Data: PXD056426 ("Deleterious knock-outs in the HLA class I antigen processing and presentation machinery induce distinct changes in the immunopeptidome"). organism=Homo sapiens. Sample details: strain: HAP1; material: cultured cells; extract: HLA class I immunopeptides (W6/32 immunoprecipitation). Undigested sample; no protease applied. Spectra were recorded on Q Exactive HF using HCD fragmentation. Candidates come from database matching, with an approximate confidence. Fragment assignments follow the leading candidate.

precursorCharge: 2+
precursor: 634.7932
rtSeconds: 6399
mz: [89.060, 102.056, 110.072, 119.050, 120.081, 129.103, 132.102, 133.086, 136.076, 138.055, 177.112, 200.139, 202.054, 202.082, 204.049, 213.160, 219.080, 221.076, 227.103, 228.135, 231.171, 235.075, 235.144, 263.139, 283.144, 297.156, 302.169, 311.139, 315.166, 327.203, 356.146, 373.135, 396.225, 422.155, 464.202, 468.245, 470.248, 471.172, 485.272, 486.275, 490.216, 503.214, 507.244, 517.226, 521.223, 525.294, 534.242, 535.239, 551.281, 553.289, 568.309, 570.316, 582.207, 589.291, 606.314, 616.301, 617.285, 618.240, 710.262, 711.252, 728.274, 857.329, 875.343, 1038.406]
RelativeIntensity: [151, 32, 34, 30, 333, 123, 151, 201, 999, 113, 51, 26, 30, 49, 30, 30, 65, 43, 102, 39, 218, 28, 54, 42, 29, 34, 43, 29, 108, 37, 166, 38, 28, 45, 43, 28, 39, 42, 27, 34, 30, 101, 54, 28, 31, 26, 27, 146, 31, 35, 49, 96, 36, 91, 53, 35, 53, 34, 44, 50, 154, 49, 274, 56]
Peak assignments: imm(Y) 136.076 | imm(F) 120.081 | b7 875.343 | y2 231.171 | int. PEE 356.146 | b6 728.274 | y1 132.102 | int. PE 227.103 | int. PEEF 503.214 | b8 1038.406 | int. YV-CO 235.144 | b6-NH3 711.252 | b7-H2O 857.329 | b6-H2O 710.262 | int. YV 263.139 | int. EDPE 471.172 | b3 373.135 | b5-NH3 582.207 | imm(E) 102.056 | y2-H2O 213.160 | int. FY 311.139 | int. FY-CO 283.144
Candidates:
1. QEDPEEFYVL 99%
Formula: C58H81N11O21 | Bonds covered: 5 of 9 | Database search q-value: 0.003 | Organism: Homo sapiens | Order taken from the database: Q1-D3, P4-E6